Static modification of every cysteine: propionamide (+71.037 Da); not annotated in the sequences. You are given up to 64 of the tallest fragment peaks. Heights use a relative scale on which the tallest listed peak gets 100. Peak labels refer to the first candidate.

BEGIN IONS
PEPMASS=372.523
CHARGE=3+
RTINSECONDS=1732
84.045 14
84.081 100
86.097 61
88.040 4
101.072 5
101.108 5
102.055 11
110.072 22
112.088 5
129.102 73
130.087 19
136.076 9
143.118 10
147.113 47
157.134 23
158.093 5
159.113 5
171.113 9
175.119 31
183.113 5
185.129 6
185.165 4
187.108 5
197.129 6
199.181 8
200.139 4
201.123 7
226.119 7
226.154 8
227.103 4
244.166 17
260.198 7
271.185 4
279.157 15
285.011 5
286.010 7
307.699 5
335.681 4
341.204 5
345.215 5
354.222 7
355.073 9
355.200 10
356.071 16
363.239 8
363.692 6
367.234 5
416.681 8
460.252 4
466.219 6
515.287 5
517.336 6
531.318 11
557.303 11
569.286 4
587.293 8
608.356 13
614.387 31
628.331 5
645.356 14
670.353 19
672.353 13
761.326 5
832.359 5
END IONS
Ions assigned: {"147.113": "y1 +K", "761.326": "y6", "832.359": "y7 +A", "416.681": "y7^2", "466.219": "y8^2 +V", "185.129": "b2 +AL", "129.102": "y1-18", "130.087": "y1-17", "157.134": "a2", "84.045": "E-18 immonium", "84.081": "K-17 immonium", "86.097": "L/I immonium", "101.108": "K immonium", "102.055": "E immonium", "110.072": "H immonium"}
ID: ALVAESHNM[Oxidation]K
Conf.: 0.90
Next best: -
Chemical formula: C46H78N14O16S
Bonds covered: 4 of 9
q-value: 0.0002
Protein: RNA polymerase-associated protein RTF1 homolog (RTF1, Q92541)
Precursor neutral mass: 1114.547 Da

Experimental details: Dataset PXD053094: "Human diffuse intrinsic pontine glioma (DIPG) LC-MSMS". Biological source: Homo sapiens. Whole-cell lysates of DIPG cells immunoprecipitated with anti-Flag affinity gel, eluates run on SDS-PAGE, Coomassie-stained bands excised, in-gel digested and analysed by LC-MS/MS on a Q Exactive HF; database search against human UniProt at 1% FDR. Experimental condition: material: anti-Flag immunoprecipitate from whole-cell lysate; extract: Flag affinity pull-down, SDS-PAGE gel bands. Proteolytic enzyme: trypsin. For these measurements the instrument was Q Exactive HF and fragmentation was done by HCD.